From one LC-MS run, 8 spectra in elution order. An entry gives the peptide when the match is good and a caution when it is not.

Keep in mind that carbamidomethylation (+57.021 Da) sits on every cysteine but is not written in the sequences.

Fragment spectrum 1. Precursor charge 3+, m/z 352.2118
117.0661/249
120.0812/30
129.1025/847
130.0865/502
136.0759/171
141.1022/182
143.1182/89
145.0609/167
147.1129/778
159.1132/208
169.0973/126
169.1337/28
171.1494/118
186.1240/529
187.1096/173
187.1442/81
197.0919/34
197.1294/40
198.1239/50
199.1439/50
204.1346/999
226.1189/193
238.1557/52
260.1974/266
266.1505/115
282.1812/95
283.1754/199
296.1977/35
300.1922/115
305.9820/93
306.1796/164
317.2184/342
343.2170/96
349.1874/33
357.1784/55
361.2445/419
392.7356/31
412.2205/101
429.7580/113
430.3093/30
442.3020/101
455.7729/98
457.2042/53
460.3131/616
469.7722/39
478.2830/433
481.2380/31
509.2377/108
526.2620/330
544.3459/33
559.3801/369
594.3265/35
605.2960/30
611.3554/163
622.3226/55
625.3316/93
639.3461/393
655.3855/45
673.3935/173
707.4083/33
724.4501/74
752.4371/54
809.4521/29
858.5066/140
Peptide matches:
- VSKYFLGIK (possible, 60%)
Precursor neutral mass: 1053.614 Da
Matched peaks: 120.08 imm. F, 129.10 y1-H2O, 130.09 y1-NH3, 136.08 imm. Y, 147.11 y1, 159.11 y3^2, 169.10 b2-H2O, 187.11 b2, 260.20 y2, 300.19 y3-NH3, 317.22 y3, 430.31 y4, 469.77 y8-NH3^2, 478.28 y8^2, 625.33 b5

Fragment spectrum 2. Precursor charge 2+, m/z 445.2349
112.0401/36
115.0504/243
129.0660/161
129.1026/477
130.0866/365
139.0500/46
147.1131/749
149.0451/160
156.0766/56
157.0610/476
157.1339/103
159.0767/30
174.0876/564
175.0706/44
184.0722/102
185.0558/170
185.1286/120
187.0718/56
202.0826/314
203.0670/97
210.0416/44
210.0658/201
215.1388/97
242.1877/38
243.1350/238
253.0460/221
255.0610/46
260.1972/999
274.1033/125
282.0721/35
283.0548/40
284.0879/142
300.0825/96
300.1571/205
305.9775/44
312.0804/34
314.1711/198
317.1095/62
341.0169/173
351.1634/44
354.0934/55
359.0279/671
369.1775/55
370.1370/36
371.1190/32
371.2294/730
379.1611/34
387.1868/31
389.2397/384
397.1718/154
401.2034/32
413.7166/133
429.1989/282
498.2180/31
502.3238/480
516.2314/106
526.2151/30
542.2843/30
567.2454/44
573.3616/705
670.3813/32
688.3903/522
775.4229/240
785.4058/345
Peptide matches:
- NSDAIEIK (confident, 99%)
Mods: none | Elemental formula: C37H64N10O15 | Monoisotopic mass: 888.4553 Da | Precursor mass error: -0.0 ppm | Bond coverage: 7 of 7 | Precursor neutral mass: 888.455 Da
Matched peaks: 129.10 y1-H2O, 130.09 y1-NH3, 147.11 y1, 157.13 int. AI-CO, 159.08 int. DA-CO, 174.09 a2, 175.07 int. SD-CO, 184.07 b2-H2O, 185.06 b2-NH3, 185.13 int. AI, 187.07 int. DA, 202.08 b2, 203.07 int. SD, 215.14 int. IE-CO, 242.19 y2-H2O, 243.14 int. IE, 260.20 y2, 274.10 int. SDA, 300.08 b3-NH3, 300.16 int. DAI, 314.17 int. AIE, 317.11 b3, 370.14 b4-H2O, 371.12 b4-NH3, 371.23 y3-H2O, 387.19 int. SDAI, 389.24 y3, 429.20 int. DAIE, 502.32 y4, 573.36 y5, 670.38 y6-H2O, 688.39 y6, 775.42 y7

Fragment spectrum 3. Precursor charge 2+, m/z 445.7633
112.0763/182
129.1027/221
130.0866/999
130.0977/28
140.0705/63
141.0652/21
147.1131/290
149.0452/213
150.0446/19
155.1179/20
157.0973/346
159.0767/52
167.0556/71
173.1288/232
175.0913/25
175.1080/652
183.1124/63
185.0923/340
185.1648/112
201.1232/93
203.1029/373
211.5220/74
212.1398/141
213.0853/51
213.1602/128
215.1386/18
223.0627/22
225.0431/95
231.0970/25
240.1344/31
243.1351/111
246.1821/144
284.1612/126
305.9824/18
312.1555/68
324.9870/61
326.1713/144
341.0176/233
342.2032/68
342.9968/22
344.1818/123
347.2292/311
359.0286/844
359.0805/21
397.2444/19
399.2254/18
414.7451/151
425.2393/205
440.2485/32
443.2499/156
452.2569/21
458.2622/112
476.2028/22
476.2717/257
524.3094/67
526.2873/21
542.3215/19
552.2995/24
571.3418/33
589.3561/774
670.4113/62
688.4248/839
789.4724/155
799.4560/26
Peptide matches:
- TTVLETVK (confident, 99%)
Mods: none | Elemental formula: C39H71N9O14 | Monoisotopic mass: 889.5120 Da | Precursor mass error: -0.0 ppm | Bond coverage: 7 of 7 | Precursor neutral mass: 889.512 Da
Matched peaks: 129.10 y1-H2O, 130.09 y1-NH3, 147.11 y1, 173.13 int. TV-CO, 175.11 a2, 183.11 int. TV-H2O, 185.09 b2-H2O, 185.16 int. VL-CO, 201.12 int. TV, 203.10 b2, 213.09 int. ET-H2O, 213.16 int. VL, 215.14 int. LE-CO, 231.10 int. ET, 243.14 int. LE, 246.18 y2, 284.16 b3-H2O, 326.17 int. LET-H2O, 342.20 int. VLE, 344.18 int. LET, 347.23 y3, 397.24 b4-H2O, 443.25 int. TVLE, 458.26 y4-H2O, 476.27 y4, 526.29 b5-H2O, 571.34 y5-H2O, 589.36 y5, 670.41 y6-H2O, 688.42 y6, 789.47 y7

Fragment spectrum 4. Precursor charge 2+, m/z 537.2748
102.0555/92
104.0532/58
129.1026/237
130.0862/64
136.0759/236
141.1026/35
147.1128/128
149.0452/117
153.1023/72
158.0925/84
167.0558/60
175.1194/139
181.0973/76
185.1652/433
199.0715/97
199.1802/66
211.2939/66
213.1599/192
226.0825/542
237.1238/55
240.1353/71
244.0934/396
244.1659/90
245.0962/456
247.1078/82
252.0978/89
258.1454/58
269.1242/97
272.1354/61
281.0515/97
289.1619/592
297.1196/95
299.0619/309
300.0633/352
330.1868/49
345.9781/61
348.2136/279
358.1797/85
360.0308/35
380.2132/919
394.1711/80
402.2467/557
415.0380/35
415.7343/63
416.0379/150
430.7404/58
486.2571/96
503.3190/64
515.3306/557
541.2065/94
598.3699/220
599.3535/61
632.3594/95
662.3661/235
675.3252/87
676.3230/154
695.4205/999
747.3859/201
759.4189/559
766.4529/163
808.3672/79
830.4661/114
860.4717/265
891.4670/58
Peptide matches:
- ENAPM(+15.99)IIGGR (confident, 99%)
Mods: oxidation on M5 | Elemental formula: C44H76N14O15S | Monoisotopic mass: 1072.5335 Da | Precursor mass error: +1.4 ppm | Bond coverage: 7 of 9 | Precursor neutral mass: 1072.535 Da
Matched peaks: 102.06 a1, 104.05 imm. M, 158.09 y1-NH3, 175.12 y1, 226.08 b2-H2O, 244.09 b2, 245.10 int. PM(+15.99), 272.14 y3-NH3, 289.16 y3, 297.12 b3-H2O, 348.21 y7-CH4SO^2, 358.18 int. PM(+15.99)I, 380.21 y7^2, 394.17 b4-H2O, 402.25 y4, 415.73 y8^2, 515.33 y5, 541.21 b5-H2O, 598.37 y6-CH4SO, 662.37 y6, 695.42 y7-CH4SO, 759.42 y7, 766.45 y8-CH4SO

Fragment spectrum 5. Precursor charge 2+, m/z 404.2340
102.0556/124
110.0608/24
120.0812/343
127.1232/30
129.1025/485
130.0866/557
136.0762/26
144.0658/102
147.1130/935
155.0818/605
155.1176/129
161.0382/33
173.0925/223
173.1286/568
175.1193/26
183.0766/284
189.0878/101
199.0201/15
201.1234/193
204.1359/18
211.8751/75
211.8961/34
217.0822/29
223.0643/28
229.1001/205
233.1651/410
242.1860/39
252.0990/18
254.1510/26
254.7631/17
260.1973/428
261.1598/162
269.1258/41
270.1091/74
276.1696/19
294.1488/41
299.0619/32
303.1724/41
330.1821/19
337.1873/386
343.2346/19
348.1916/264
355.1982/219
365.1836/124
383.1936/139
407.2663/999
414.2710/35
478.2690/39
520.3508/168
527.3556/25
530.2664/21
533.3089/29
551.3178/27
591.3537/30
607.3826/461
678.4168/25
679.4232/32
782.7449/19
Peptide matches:
- EASIFIK (confident, 98%)
Mods: none | Elemental formula: C38H62N8O11 | Monoisotopic mass: 806.4538 Da | Precursor mass error: -0.4 ppm | Bond coverage: 6 of 6 | Precursor neutral mass: 806.453 Da
Matched peaks: 102.06 a1, 120.08 imm. F, 129.10 y1-H2O, 130.09 y1-NH3, 147.11 y1, 173.09 a2, 173.13 int. SI-CO, 183.08 b2-H2O, 201.12 int. SI, 233.17 int. IF-CO, 242.19 y2-H2O, 260.20 y2, 261.16 int. IF, 270.11 b3-H2O, 330.18 int. SIF-H2O, 348.19 int. SIF, 383.19 b4-H2O, 407.27 y3, 520.35 y4, 530.27 b5-H2O, 607.38 y5, 678.42 y6

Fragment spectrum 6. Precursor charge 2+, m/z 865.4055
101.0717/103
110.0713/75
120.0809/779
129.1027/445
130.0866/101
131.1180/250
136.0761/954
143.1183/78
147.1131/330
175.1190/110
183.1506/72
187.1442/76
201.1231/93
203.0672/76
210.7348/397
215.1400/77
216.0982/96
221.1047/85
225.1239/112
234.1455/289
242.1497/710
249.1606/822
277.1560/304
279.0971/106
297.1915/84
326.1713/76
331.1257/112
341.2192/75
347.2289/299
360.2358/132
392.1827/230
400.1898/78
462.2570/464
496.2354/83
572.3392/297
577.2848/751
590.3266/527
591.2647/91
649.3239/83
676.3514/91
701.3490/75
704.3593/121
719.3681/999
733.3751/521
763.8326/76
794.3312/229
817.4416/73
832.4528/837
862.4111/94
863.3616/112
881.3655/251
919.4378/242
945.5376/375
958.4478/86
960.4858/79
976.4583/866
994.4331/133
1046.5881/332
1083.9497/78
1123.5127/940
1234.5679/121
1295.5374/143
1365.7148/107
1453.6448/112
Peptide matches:
- LYDSQFGGEGVDDISK (probable, 90%)
Mods: none | Elemental formula: C75H112N18O29 | Monoisotopic mass: 1728.7843 Da | Precursor mass error: +7.0 ppm | Bond coverage: 12 of 15 | Precursor neutral mass: 1728.796 Da
Matched peaks: 101.07 imm. Q, 120.08 imm. F, 129.10 y1-H2O, 130.09 y1-NH3, 136.08 imm. Y, 147.11 y1, 201.12 int. IS, 203.07 int. DS, 216.10 int. SQ, 234.15 y2, 249.16 a2, 277.16 b2, 279.10 int. YD, 331.13 int. DSQ, 347.23 y3, 392.18 b3, 462.26 y4, 577.28 y5, 676.35 y6, 733.38 y7, 794.33 b7-NH3, 862.41 y8, 919.44 y9, 958.45 y10-H2O, 976.46 y10, 1234.57 y12-NH3, 1453.64 y14

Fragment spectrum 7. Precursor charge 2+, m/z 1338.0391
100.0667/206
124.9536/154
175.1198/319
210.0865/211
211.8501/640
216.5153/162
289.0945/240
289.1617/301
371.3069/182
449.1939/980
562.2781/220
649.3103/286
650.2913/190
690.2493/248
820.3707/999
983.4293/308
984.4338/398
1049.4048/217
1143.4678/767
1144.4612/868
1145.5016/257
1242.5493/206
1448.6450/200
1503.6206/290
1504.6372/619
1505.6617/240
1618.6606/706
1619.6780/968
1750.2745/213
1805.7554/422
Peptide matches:
- GSTSSCGAYWNGGFVCYGDSICNR (probable, 90%)
Mods: only the fixed ones | Elemental formula: C111H159N33O39S3 | Monoisotopic mass: 2674.0635 Da | Precursor mass error: +0.1 ppm | Bond coverage: 8 of 23 | Precursor neutral mass: 2674.064 Da
Matched peaks: 175.12 y1, 289.16 y2, 449.19 y3, 562.28 y4, 649.31 y5, 690.25 b8-H2O, 984.43 y8, 1144.46 y9, 1504.64 y13

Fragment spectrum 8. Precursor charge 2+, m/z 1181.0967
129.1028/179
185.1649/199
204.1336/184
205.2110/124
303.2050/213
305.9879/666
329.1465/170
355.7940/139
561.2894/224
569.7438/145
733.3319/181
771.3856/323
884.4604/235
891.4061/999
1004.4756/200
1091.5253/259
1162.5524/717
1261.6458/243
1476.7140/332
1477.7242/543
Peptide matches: unassigned
Precursor neutral mass: 2360.179 Da

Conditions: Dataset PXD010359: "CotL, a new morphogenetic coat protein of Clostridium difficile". Derived from Clostridioides difficile 630. Experimental condition: strain: 630; material: spores; extract: total spore proteins, urea 8 M. Peptides were generated by digestion with trypsin. The peptide ions were fragmented by HCD; the mass spectrometer was Q Exactive HF.